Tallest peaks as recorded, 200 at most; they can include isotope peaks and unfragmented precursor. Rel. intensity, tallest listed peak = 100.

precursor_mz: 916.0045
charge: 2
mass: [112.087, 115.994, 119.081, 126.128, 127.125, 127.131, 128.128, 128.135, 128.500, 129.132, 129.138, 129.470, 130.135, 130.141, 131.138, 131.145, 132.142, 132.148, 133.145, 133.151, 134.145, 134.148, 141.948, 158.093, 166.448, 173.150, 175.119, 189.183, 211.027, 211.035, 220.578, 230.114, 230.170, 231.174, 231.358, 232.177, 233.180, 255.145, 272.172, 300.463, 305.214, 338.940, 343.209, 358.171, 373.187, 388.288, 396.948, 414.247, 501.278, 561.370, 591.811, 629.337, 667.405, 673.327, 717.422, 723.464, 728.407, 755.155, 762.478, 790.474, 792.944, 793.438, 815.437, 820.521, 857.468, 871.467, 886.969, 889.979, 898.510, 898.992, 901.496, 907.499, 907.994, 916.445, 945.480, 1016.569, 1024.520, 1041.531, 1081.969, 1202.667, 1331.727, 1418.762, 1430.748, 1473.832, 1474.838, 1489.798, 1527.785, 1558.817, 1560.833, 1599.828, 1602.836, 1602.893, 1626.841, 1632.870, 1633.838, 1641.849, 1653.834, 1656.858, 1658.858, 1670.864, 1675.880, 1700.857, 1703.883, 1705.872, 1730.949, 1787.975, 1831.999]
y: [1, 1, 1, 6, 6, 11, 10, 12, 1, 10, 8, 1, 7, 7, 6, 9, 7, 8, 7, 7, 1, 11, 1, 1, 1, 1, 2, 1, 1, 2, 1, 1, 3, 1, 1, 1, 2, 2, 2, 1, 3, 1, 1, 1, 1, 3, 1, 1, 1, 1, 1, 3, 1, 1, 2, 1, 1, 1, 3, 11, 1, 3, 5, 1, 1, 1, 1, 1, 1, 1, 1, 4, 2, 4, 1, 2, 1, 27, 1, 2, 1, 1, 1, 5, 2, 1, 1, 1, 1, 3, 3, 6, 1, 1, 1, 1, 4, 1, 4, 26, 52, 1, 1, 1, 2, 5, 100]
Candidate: TQQK(tmtpro)PESVGASAAPR
Estimated confidence: 99%
Explained intensity: 44%
Bonds covered: 11 of 14
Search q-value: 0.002
Protein match: Sorbin and SH3 domain-containing protein 2 isoform X1 (SORBS2, A0A9F5MUI1)
Location: 204-218
Organism: Python bivittatus
Order taken from the database: T1-Q2, P5-E6, G9-A10
Identified fragments: 175.12 -> y1, 272.17 -> y2, 343.21 -> y3, 414.25 -> y4, 501.28 -> y5, 629.34 -> y7, 728.41 -> y8, 815.44 -> y9, 1041.53 -> y11, 1473.83 -> y12, 230.11 -> b2, 358.17 -> b3, 790.47 -> b4, 1016.57 -> b6, 1202.67 -> b8, 158.09 -> y1-NH3, 255.15 -> y2-NH3, 792.94 -> y13-NH3^2+, 762.48 -> a4, 112.09 -> R-NH3 immonium, 305.21 -> tag ion, 126.13 -> tag reporter, 127.13 -> tag reporter, 127.13 -> tag reporter, 128.13 -> tag reporter, 128.14 -> tag reporter, 129.13 -> tag reporter, 129.14 -> tag reporter, 130.14 -> tag reporter, 130.14 -> tag reporter, 131.14 -> tag reporter, 131.15 -> tag reporter, 132.14 -> tag reporter, 132.15 -> tag reporter, 133.15 -> tag reporter, 133.15 -> tag reporter, 134.15 -> tag reporter, 134.15 -> tag reporter, 1474.84 -> y12 M+1

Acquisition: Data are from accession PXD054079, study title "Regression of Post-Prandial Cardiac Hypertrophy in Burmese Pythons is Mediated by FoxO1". Organism: Python bivittatus. Experimental condition: material: heart ventricle tissue; mixed: pooled feeding timepoints (TMT multiplex). The proteins were cleaved with trypsin. Instrument for these spectra: Q Exactive HF-X. Fragment peaks have been charge-reduced to 1+ wherever their charge could be determined.